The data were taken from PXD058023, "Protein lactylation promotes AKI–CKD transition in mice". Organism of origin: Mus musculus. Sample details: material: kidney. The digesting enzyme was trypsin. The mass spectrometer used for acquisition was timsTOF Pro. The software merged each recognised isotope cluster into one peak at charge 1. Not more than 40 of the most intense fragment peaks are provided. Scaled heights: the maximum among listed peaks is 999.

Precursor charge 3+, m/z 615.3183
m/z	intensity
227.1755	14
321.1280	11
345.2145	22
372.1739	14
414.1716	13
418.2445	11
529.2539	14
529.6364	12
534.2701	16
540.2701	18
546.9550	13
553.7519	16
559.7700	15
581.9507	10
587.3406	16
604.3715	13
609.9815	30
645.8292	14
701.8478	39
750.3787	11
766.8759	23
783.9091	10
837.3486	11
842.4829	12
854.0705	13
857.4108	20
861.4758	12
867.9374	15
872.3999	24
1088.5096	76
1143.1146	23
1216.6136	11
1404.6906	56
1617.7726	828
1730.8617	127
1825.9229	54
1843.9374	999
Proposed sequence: ILSQWKPEDSK(lac)DPTK (prob. 0.35)
Labelled peaks:
b2	227.1755
y3	345.2145
b7-H2O(2+)	418.2445
y11(2+)	701.8478
b12(2+)	750.3787
y14-NH3(2+)	857.4108
y9	1088.5096
y10	1216.6136
y13	1617.7726
y14	1730.8617
precursor	1843.9374